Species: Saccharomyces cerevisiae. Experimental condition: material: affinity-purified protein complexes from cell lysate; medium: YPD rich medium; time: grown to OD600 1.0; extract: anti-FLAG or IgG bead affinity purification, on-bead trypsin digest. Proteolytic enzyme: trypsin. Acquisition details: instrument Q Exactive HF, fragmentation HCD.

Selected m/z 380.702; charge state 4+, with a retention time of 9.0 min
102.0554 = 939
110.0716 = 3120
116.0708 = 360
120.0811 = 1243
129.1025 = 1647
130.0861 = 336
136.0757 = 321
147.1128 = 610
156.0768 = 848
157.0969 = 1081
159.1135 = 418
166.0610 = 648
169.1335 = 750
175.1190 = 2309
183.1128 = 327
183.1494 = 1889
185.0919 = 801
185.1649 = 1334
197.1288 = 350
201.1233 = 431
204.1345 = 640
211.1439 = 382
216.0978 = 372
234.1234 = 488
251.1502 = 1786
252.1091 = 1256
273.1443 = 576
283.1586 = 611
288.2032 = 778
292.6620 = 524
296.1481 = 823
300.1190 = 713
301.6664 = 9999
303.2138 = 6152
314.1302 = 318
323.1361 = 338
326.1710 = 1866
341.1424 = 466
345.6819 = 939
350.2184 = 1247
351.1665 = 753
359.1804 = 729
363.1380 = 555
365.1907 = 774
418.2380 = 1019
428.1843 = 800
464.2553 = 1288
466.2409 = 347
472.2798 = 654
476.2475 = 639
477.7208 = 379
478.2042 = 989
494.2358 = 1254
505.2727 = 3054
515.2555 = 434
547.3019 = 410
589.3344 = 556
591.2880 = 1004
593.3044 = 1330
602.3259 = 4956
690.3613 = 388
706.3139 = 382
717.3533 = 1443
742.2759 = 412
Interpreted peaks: 102.0554: immonium E, 110.0716: immonium H, 157.0969: int(PS-CO), 175.1190: y1, 183.1494: int(PI-CO), 185.0919: int(PS), 185.1649: a2, 211.1439: int(PI), 251.1502: int(IH), 252.1091: int(HN), 292.6620: y5-H2O++, 300.1190: int(DPS), 301.6664: y5++, 303.2138: y2, 326.1710: int(PID), 345.6819: b6++, 350.2184: b3, 359.1804: y6++, 365.1907: int(IHN), 418.2380: y3, 478.2042: int(HNEP), 494.2358: int(IHNE), 505.2727: y4, 593.3044: b5, 602.3259: y5, 690.3613: b6, 717.3533: y6
Leading candidate: VIHNEPIDPSDKR (0.99)
Modified residues: none; Calculated mass: 1518.7791 Da; Share of listed intensity explained: 70%; Cleavages seen: 9 of 12; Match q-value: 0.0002; Protein match: Long-chain-fatty-acid--CoA ligase 4 (FAA4, P47912); Residues: 200-212; Neutral mass: 1518.779 Da; Peptide ends: one end was not made by the enzyme